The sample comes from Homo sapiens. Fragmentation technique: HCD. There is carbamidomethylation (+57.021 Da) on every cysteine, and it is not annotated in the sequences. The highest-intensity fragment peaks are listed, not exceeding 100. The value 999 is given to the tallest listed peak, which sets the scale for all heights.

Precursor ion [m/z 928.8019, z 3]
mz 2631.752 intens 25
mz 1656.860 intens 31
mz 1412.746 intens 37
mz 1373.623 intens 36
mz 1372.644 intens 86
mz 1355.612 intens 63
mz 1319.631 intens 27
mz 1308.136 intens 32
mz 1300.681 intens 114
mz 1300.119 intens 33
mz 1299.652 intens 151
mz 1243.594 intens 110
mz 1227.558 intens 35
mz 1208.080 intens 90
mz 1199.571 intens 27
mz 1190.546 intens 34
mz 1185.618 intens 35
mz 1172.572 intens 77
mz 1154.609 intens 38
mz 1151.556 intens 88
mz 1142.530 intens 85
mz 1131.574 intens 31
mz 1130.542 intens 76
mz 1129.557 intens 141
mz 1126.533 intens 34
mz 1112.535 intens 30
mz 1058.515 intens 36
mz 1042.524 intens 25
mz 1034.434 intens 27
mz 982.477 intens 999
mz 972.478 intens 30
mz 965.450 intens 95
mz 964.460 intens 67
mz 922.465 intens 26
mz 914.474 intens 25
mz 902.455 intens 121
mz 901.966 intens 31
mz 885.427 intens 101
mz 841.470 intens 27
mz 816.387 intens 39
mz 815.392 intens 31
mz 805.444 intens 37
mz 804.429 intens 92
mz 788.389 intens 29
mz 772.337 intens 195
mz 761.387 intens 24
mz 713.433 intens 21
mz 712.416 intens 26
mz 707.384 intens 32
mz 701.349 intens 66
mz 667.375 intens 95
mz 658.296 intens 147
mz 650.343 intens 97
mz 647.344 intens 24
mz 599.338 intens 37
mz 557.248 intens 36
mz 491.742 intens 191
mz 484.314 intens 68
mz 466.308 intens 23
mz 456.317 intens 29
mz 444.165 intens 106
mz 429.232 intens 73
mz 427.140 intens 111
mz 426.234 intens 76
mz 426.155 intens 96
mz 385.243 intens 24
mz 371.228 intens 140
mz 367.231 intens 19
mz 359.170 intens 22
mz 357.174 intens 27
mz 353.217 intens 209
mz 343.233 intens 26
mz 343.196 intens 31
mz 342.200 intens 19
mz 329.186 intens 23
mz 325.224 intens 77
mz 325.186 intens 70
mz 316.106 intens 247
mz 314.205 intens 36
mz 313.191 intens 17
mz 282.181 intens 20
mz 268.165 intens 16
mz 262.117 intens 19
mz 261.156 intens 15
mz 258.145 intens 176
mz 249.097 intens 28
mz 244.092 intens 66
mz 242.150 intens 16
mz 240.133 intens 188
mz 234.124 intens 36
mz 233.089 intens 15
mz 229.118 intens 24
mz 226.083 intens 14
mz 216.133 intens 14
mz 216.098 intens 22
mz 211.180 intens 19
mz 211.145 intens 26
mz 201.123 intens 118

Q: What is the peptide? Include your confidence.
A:
  AVSLIDLESKNELENFPLNTIQHC	0.99

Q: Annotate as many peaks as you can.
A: {"y8": 982.477, "y2": 316.106, "b4-H2O": 353.217, "y6": 772.337, "y8(2+)": 491.742, "b3-H2O": 240.133, "b3": 258.145, "y5": 658.296, "y9": 1129.557, "b4": 371.228, "SL internal": 201.123, "y3-NH3": 427.140, "y10": 1243.594, "y3": 444.165, "y7": 885.427, "b12(2+)": 650.343, "y3-H2O": 426.155, "PLNTIQ internal": 667.375, "y8-NH3": 965.450, "y11": 1372.644, "y19-NH3(2+)": 1142.530, "PLNT internal": 426.234, "SLID internal": 429.232, "PLN internal": 325.186, "b5": 484.314, "y8-H2O": 964.460, "NE internal": 244.092, "y11-NH3": 1355.612, "b6": 599.338, "b13": 1412.746, "SLI internal": 314.205, "NF-CO internal": 234.124, "y4": 557.248, "TIQ internal": 343.196, "b16(2+)": 901.966, "y9-NH3": 1112.535, "y16(2+)": 972.478, "a5": 456.317, "b8": 841.470, "NEL internal": 357.174, "PL internal": 211.145, "a4": 343.233, "b7": 712.416, "ID internal": 229.118, "b5-H2O": 466.308, "NT internal": 216.098, "NFP internal": 359.170, "NF internal": 262.117, "LID internal": 342.200, "IQ internal": 242.150, "SK internal": 216.133, "NE-H2O internal": 226.083}

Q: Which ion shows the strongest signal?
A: What appears at m/z 982.477 is y8, namely the last 8 residues (PLNTIQHC), charge 1+.

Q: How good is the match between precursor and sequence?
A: m/z calculated: 928.8006. Resulting error: +1.4 ppm.

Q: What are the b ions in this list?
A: b3, b4, b5, b6, b7, b8, b12, b13 and b16.

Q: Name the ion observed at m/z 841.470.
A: m/z 841.470 is assigned as b8, that is, the first 8 residues (AVSLIDLE), charge 1+.